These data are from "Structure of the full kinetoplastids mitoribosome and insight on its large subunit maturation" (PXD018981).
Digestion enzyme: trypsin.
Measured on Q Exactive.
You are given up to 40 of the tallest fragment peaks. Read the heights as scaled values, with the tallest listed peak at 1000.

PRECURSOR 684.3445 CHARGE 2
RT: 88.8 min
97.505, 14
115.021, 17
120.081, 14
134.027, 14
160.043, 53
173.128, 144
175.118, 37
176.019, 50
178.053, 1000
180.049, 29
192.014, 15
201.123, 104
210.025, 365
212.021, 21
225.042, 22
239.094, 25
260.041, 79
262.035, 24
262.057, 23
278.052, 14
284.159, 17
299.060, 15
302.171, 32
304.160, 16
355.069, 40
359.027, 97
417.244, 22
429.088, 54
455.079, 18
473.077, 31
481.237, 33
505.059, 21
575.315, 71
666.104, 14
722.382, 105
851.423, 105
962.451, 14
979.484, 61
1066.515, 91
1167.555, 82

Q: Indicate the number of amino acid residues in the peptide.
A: It contains 12 residues.

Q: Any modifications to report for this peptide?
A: No.

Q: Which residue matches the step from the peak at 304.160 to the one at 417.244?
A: Measured gap 113.084 versus residue mass 113.084: a match to leucine or isoleucine (L/I).

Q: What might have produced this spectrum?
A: SLTSQEFGTIER [99%]

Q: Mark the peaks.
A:
ion	m/z
y1	175.118
y2	304.160
y3	417.244
y5	575.315
y6	722.382
y7	851.423
y8	979.484
y9	1066.515
y10	1167.555
b2	201.123
b3	302.171
y8-NH3	962.451
y8-H2O^2+	481.237
b3-H2O	284.159
a2	173.128
imm(F)	120.081

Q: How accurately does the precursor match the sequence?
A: Theoretical m/z 684.3437; mass error +1.2 ppm.

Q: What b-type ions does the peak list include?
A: b2 and b3.

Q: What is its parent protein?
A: RAP domain-containing protein (ECC02_007542, A0A7J6XYK3, Trypanosoma cruzi), residues 374 to 385.